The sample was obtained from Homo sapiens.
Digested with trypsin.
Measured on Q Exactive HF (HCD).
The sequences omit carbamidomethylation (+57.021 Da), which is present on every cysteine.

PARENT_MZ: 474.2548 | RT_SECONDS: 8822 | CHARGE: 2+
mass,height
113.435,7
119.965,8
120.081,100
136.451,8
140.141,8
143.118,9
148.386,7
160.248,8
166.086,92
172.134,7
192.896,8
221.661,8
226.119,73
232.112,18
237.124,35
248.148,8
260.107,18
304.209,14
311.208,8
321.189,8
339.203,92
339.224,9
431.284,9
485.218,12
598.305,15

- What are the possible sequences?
    CVPQIIAF	almost certain

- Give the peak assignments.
  immonium F = 120.08; y(1)+ = 166.09; int. PQI = 339.20; int. PQ = 226.12; y(2)+ = 237.12; a(2)+ = 232.11; b(2)+ = 260.11; b(5)+ = 598.31; b(4)+ = 485.22

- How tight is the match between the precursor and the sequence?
  A theoretical m/z of 474.2546 puts the error at +0.4 ppm.